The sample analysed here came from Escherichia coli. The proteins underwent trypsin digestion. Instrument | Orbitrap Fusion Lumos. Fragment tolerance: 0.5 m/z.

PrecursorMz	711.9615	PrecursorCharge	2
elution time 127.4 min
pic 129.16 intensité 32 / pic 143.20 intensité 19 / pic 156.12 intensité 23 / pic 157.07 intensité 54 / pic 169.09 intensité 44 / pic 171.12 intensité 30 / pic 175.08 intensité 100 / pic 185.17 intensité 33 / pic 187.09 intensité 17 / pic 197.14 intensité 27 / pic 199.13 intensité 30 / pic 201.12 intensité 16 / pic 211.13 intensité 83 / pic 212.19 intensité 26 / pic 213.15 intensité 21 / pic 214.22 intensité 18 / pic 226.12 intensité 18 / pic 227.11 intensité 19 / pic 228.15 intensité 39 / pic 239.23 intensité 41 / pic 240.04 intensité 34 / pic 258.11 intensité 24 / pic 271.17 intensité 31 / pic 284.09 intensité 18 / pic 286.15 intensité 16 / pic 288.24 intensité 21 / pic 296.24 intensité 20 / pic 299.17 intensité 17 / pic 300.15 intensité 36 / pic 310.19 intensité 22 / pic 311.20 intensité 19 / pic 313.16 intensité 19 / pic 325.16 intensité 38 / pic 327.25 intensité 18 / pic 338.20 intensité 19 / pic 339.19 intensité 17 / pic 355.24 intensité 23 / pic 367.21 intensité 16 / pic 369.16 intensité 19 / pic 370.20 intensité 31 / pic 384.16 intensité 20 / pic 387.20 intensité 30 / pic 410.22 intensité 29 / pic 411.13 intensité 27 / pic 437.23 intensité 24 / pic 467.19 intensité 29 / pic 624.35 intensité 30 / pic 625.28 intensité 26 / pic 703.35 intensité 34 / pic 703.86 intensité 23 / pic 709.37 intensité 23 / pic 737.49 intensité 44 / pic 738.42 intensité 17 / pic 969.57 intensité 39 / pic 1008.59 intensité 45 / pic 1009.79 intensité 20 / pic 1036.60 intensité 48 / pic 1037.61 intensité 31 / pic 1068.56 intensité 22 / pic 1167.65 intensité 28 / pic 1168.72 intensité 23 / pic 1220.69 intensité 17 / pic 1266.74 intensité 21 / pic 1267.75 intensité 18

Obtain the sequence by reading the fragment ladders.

Since the precursor at m/z 711.9615 has charge 2+, its neutral mass is 1421.908 Da.

y ladder, starting at 19.018 for water plus a proton, read from the C-terminus:
y1 175.08: +156.06 = R
y2 288.24: +113.16 = L/I
y3 387.20: +98.96 = V
y ion 969.57: +582.37 = residues left unassigned
y ion 1068.56: +98.99 = V
y ion 1167.65: +99.09 = V
y ion 1266.74: +99.09 = V
The gap from the last y ion to the whole peptide (MH+) is 156.18, which corresponds to R

b series, read from the N-terminus, starting from a proton (1.007):
b ion 355.24: +354.23 = residues left unassigned
b ion 624.35: +269.11 = a gap that fits L/I + R (order open)
b ion 737.49: +113.14 = L/I
b ion 1036.60: +299.11 = a gap that fits L/I + W (order open)
Step from the final b ion to the whole peptide (MH+ - H2O): 368.31 = residues left unassigned

Given the precursor mass, the b ion at 624.35 and the y ion at 969.57 break bonds that are 170.00 apart: a gap that fits A + V, or G + L/I (order open)

The steps fix RVVV[gap 170.00]L[gap 299.11]VLR, where a mass stands for residues that they leave open. Read L as L or I.

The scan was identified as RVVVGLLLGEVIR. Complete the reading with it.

170.00 Da is GL, whose residues add up to 170.106.
299.11 Da is LGE, whose residues add up to 299.148.
Peptide mass: 1421.908 Da (calculated).

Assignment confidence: confident, 99%
Peak identities: {"129.16": "a1+", "157.07": "y1-H2O+", "175.08": "y1+", "228.15": "a2+", "271.17": "y2-NH3+", "288.24": "y2+", "327.25": "a3+", "338.20": "b3-NH3+", "355.24": "b3+", "369.16": "y3-H2O+ or b7++", "370.20": "y3-NH3+", "387.20": "y3+", "437.23": "b4-NH3+", "624.35": "b6+", "703.35": "precursor-H2O++", "737.49": "b7+", "738.42": "b7+ M+1", "969.57": "y9+", "1036.60": "b10+", "1037.61": "b10+ M+1", "1068.56": "y10+", "1167.65": "y11+", "1168.72": "y11+ M+1", "1266.74": "y12+", "1267.75": "y12+ M+1"}